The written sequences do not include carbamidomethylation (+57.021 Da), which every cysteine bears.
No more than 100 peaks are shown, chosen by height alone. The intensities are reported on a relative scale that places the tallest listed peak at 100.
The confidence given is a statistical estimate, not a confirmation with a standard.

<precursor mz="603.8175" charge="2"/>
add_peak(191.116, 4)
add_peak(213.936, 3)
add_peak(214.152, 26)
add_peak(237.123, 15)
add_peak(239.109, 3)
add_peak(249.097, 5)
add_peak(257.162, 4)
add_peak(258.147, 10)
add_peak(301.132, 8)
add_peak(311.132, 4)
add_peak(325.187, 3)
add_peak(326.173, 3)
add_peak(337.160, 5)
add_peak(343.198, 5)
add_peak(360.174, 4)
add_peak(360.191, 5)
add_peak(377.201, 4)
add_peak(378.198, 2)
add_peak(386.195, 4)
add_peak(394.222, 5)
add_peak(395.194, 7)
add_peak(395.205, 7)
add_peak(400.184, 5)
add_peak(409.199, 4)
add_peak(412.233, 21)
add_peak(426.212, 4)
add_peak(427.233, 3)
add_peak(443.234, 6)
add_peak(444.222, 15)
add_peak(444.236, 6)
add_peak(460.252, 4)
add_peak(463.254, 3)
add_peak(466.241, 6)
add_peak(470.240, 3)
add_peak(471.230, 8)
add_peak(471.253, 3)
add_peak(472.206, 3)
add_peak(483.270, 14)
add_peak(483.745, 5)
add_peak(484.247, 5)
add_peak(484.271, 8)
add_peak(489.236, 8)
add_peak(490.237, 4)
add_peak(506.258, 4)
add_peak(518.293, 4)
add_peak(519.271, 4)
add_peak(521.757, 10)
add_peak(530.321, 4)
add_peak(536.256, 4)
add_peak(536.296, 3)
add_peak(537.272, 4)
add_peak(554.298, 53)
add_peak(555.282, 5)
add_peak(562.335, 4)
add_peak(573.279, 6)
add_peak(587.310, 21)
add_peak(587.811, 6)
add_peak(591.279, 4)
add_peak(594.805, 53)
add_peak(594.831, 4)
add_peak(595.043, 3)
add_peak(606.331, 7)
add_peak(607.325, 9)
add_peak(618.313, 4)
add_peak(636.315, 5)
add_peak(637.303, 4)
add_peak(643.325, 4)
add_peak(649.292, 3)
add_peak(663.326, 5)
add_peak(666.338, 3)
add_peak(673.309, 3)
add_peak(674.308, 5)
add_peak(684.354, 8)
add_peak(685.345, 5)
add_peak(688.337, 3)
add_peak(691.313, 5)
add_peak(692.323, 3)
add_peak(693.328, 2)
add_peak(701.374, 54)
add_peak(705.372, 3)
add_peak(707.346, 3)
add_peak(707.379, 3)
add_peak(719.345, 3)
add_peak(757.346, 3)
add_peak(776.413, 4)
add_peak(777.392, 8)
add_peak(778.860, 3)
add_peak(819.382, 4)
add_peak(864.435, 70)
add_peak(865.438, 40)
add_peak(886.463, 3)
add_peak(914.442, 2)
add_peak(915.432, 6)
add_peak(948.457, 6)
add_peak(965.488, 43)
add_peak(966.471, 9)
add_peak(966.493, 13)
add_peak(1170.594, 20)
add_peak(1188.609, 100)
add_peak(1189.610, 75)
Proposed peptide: QLTYFAAHQK [secure]
Modified residues: none; Elemental formula: C56H83N15O15; Error: +0.9 ppm; Explained intensity: 50%; Backbone bonds with an ion: 6 of 9; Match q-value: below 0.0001; Protein: Acyl-CoA dehydrogenase (CCNA_03184, A0A0H3CAZ0); Measured neutral mass: 1205.620 Da; Order taken from the database: Q1-L2, H8-K10
Peak identities:
  214.152 a2
  257.162 y2-H2O
  258.147 y2-NH3
  325.187 b3-H2O
  326.173 b3-NH3
  337.160 int(AHQ)
  343.198 b3
  394.222 y3-H2O
  395.205 y3-NH3
  412.233 y3
  466.241 y4-NH3
  483.270 y4
  484.271 y4 iso1
  489.236 b4-NH3
  490.237 b4-NH3 iso1
  506.258 b4
  521.757 b9-H2O++
  537.272 y5-NH3
  554.298 y5
  594.805 precursor-H2O++
  636.315 b5-NH3
  684.354 y6-NH3
  701.374 y6
  707.346 b6-NH3
  777.392 b7-H2O
  864.435 y7
  865.438 y7 iso1
  914.442 b8-H2O
  915.432 b8-NH3
  948.457 y8-NH3
  965.488 y8
  966.493 y8 iso1

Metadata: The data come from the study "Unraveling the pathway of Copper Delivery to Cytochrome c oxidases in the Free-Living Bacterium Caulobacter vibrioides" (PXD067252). Species: Caulobacter vibrioides NA1000. The proteins were cleaved with trypsin. These spectra were measured on timsTOF Pro.